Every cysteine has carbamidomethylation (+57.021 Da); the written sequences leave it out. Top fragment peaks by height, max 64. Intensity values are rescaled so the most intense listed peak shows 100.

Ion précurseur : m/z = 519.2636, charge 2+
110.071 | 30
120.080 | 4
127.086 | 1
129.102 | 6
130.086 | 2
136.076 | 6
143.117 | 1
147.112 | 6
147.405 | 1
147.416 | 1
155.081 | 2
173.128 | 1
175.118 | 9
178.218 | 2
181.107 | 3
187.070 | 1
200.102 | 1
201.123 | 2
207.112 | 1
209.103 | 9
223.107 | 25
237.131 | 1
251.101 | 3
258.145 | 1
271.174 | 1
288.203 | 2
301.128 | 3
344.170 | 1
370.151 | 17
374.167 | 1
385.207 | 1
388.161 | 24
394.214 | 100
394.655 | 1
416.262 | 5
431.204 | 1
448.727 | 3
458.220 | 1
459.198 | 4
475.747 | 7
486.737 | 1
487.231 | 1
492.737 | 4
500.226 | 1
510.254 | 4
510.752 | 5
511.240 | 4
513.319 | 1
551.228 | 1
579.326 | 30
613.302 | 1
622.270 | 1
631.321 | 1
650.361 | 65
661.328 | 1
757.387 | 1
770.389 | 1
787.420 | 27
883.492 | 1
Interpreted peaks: 110.07 = imm H; 136.08 = imm Y; 175.12 = y1; 181.11 = internal-HA-28; 209.10 = internal-HA; 223.11 = a2; 251.10 = b2; 271.17 = y2-17; 288.20 = y2; 301.13 = internal-YH; 370.15 = b3-18; 388.16 = b3; 394.21 = y6^2; 416.26 = y3; 431.20 = a4; 459.20 = b4; 475.75 = y7^2; 500.23 = internal-HAYQ; 510.25 = prec-18^2; 510.75 = prec-17^2; 579.33 = y4; 650.36 = y5; 770.39 = y6-17; 787.42 = y6
Likeliest peptide: SYHAYQLR
Probability: 99%
PTMs: none
Chemical formula: C47H68N14O13
Error: +3.5 ppm
Bonds covered: 7 of 7
Stretches of unproven order: none

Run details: The sample: run type: standard; material: synthetic tryptic peptide pool. Note that the data were acquired on Orbitrap Fusion ETD with HCD fragmentation. Sample: chemically synthesised peptides.